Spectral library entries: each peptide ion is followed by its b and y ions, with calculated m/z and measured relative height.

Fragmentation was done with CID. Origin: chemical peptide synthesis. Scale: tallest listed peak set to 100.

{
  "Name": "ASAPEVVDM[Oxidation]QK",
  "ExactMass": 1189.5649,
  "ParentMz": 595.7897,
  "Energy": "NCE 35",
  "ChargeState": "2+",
  "data": {"481.237": [100, "y8^2+"],"516.755": [32, "y9^2+"],"537.234": [14, "y4"],"636.302": [13, "y5"],"961.466": [12, "y8"],"735.371": [6, "y6"],"422.207": [4, "y3"],"555.277": [3, "b6"],"654.346": [3, "b7"],"769.373": [2, "b8"],"864.413": [2, "y7"],"560.271": [1, "y10^2+"]}
}

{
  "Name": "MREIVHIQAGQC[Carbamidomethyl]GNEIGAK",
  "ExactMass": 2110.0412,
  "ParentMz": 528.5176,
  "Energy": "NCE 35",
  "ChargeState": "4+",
  "data": {"632.335": [100, "b11^2+"],"575.272": [74, "b15^3+"],"475.236": [72, "b12^3+"],"421.892": [67, "b11^3+"],"688.362": [63, "y7"],"517.298": [58, "y5"],"631.341": [45, "y6"],"424.700": [40, "y8^2+"],"568.306": [37, "b10^2+"],"388.255": [28, "y4"],"612.966": [24, "b16^3+"],"275.171": [23, "y3"],"848.393": [22, "y8"],"862.404": [20, "b15^2+"],"655.652": [19, "b18^3+"],"494.243": [15, "b13^3+"],"740.861": [15, "b13^2+"],"712.350": [14, "b12^2+"],"539.795": [11, "b9^2+"],"504.276": [10, "b8^2+"],"344.685": [8, "y7^2+"],"660.674": [8, "y18^3+"],"488.729": [7, "y9^2+"],"494.909": [7, "y14^3+"],"417.191": [6, "b3"],"797.883": [6, "b14^2+"],"379.206": [5, "b10^3+"],"316.174": [4, "y6^2+"],"741.860": [4, "y14^2+"],"440.247": [3, "b7^2+"],"218.150": [2, "y2"],"616.788": [2, "y12^2+"],"673.330": [2, "y13^2+"],"947.457": [2, "b17^2+"],"259.153": [1, "y5^2+"],"288.149": [1, "b2"],"315.176": [1, "b5^2+"],"383.705": [1, "b6^2+"],"629.344": [1, "b5"],"766.403": [1, "b6"]}
}

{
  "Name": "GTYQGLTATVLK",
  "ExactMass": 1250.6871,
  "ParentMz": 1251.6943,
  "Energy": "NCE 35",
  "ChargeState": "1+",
  "data": {"802.503": [100, "y8"],"632.398": [63, "y6"],"930.562": [44, "y9"],"460.313": [40, "y4"],"531.350": [40, "y5"],"1093.625": [29, "y10"],"992.505": [26, "b10"],"1105.589": [21, "b11"],"507.220": [18, "b5"],"721.352": [18, "b7"],"745.482": [18, "y7"],"893.436": [18, "b9"],"620.304": [16, "b6"],"792.389": [16, "b8"],"450.198": [8, "b4"],"1194.673": [5, "y11"]}
}

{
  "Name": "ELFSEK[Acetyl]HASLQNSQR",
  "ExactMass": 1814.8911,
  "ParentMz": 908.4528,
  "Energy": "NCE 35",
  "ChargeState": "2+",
  "data": {"832.427": [100, "y7"],"1040.523": [98, "y9"],"984.479": [44, "b8"],"787.390": [36, "y13^2+"],"1210.629": [29, "y10"],"745.395": [28, "y6"],"903.464": [28, "y8"],"632.311": [27, "y5"],"713.855": [27, "y12^2+"],"606.277": [20, "b5"],"504.252": [16, "y4"],"1426.696": [16, "b12"],"1312.653": [15, "b11"],"1071.510": [13, "b9"],"1184.595": [12, "b10"],"843.932": [11, "y14^2+"],"1339.671": [7, "y11"],"390.202": [6, "b3"],"776.383": [6, "b6"],"670.339": [5, "y11^2+"],"913.441": [5, "b7"],"520.765": [3, "y9^2+"],"1641.787": [3, "b14"],"303.178": [2, "y2"],"757.368": [2, "b13^2+"],"1513.728": [2, "b13"],"1573.772": [2, "y13"],"592.801": [1, "b10^2+"],"821.397": [1, "b14^2+"]}
}

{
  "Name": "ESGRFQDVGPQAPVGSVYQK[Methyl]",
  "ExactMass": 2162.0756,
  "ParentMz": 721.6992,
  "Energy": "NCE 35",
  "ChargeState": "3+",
  "data": {"891.493": [100, "y8"],"636.802": [93, "b12^2+"],"622.835": [45, "y12^2+"],"446.250": [25, "y8^2+"],"594.325": [21, "y11^2+"],"919.427": [19, "b8"],"695.372": [17, "y6"],"601.283": [14, "b11^2+"],"962.531": [12, "y9"],"976.448": [11, "b9"],"1272.597": [10, "b12"],"481.769": [6, "y9^2+"],"794.441": [6, "y7"],"672.370": [5, "y13^2+"],"820.358": [5, "b7"],"638.351": [4, "y5"],"705.331": [4, "b6"],"734.863": [4, "b14^2+"],"452.250": [3, "y3"],"685.328": [3, "b13^2+"],"1001.984": [3, "b19^2+"],"226.629": [2, "y3^2+"],"537.254": [2, "b10^2+"],"545.798": [2, "y10^2+"],"551.319": [2, "y4"],"763.373": [2, "b15^2+"],"1201.560": [2, "b11"],"1244.663": [2, "y12"],"460.217": [1, "b8^2+"],"488.728": [1, "b9^2+"],"806.889": [1, "b16^2+"],"856.424": [1, "b17^2+"],"945.497": [1, "y17^2+"],"1090.589": [1, "y10"]}
}

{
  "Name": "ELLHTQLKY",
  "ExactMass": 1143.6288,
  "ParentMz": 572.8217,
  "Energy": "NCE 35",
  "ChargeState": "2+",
  "data": {"482.285": [100, "b8^2+"],"835.467": [48, "b7"],"963.562": [33, "b8"],"789.425": [26, "y6"],"182.081": [22, "y1"],"652.366": [19, "y5"],"310.176": [15, "y2"],"395.216": [11, "y6^2+"],"451.758": [11, "y7^2+"],"243.134": [7, "b2"],"423.260": [7, "y3"],"493.277": [7, "b4"],"508.300": [7, "y8^2+"],"551.319": [7, "y4"],"722.383": [7, "b6"],"902.509": [7, "y7"],"247.142": [4, "b4^2+"]}
}

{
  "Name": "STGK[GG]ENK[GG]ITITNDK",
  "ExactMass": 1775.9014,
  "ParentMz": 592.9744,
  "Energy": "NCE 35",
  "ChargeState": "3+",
  "data": {"691.362": [100, "y6"],"794.918": [59, "y12^2+"],"543.781": [58, "b8^2+"],"580.817": [53, "y9^2+"],"487.239": [28, "b7^2+"],"804.446": [28, "y7"],"477.230": [20, "y4"],"650.846": [14, "b10^2+"],"523.796": [8, "y8^2+"],"617.289": [7, "b5"],"488.246": [6, "b4"],"645.338": [6, "y10^2+"],"402.727": [5, "y7^2+"],"701.370": [5, "b11^2+"],"815.905": [5, "b13^2+"],"189.087": [4, "b2"],"758.392": [4, "b12^2+"],"376.183": [3, "y3"],"731.332": [3, "b6"],"973.470": [3, "b7"],"1086.554": [3, "b8"],"766.407": [2, "y11^2+"],"262.140": [1, "y2"],"295.661": [1, "y5^2+"]}
}

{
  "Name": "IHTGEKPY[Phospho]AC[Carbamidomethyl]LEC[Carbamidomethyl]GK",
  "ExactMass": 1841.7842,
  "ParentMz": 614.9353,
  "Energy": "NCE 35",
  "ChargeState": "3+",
  "data": {"796.828": [100, "y13^2+"],"589.225": [35, "y9^2+"],"251.150": [20, "b2"],"746.304": [16, "y12^2+"],"653.272": [7, "y10^2+"],"1177.442": [7, "y9"],"666.357": [5, "b6"],"364.165": [4, "y3"],"606.292": [4, "y5"],"333.682": [3, "b6^2+"],"352.198": [3, "b3"],"493.208": [3, "y4"],"538.262": [2, "b5"],"740.321": [2, "b12^2+"],"766.322": [2, "y6"],"848.847": [2, "b14^2+"],"539.242": [1, "b9^2+"],"675.799": [1, "b11^2+"],"820.336": [1, "b13^2+"],"837.359": [1, "y7"],"865.357": [1, "y14^2+"]}
}

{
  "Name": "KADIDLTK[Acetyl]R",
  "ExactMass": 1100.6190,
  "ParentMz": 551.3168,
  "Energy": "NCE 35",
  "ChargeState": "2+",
  "data": {"543.277": [100, "b5"],"973.531": [52, "y8"],"902.494": [38, "y7"],"674.383": [36, "y5"],"787.467": [33, "y6"],"559.356": [29, "y4"],"315.166": [15, "b3"],"446.272": [11, "y3"],"428.250": [9, "b4"],"927.515": [7, "b8"],"175.119": [4, "y1"],"200.139": [4, "b2"],"345.224": [4, "y2"],"656.361": [4, "b6"],"757.409": [4, "b7"],"451.751": [3, "y7^2+"],"464.261": [3, "b8^2+"],"487.269": [3, "y8^2+"]}
}

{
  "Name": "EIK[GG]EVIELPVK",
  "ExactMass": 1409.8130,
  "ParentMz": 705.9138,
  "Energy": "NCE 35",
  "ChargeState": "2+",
  "data": {"585.361": [100, "y5"],"584.850": [98, "y9^2+"],"926.556": [76, "y8"],"698.445": [74, "y6"],"343.234": [71, "y3"],"456.318": [70, "y4"],"797.513": [53, "y7"],"485.272": [20, "b3"],"1068.594": [17, "b8"],"826.467": [16, "b6"],"955.509": [13, "b7"],"713.383": [9, "b5"],"641.392": [8, "y10^2+"],"1168.694": [7, "y9"],"1264.715": [5, "b10"],"243.134": [3, "b2"],"614.314": [3, "b4"],"246.181": [2, "y2"]}
}

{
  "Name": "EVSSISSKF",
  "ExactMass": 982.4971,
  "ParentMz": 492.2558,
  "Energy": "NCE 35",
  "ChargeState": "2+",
  "data": {"468.245": [100, "y4"],"166.086": [33, "y1"],"755.393": [26, "y7"],"381.213": [18, "y3"],"818.425": [17, "b8"],"378.200": [13, "y7^2+"],"581.329": [13, "y5"],"668.361": [10, "y6"],"294.181": [7, "y2"],"229.118": [6, "b2"],"409.716": [6, "b8^2+"],"516.266": [3, "b5"],"316.150": [1, "b3"],"690.330": [1, "b7"]}
}

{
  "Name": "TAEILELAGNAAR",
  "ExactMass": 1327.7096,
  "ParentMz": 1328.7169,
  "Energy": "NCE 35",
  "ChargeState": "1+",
  "data": {"1027.589": [100, "y10"],"672.379": [65, "y7"],"1083.568": [19, "b11"],"1156.632": [13, "y11"],"914.505": [9, "y9"],"1227.669": [8, "y12"],"657.345": [7, "b6"],"770.429": [7, "b7"],"801.421": [6, "y8"],"559.295": [5, "y6"],"841.467": [5, "b8"],"488.258": [3, "y5"],"1154.605": [3, "b12"],"528.303": [2, "b5"],"898.488": [2, "b9"],"431.236": [1, "y4"],"1012.531": [1, "b10"]}
}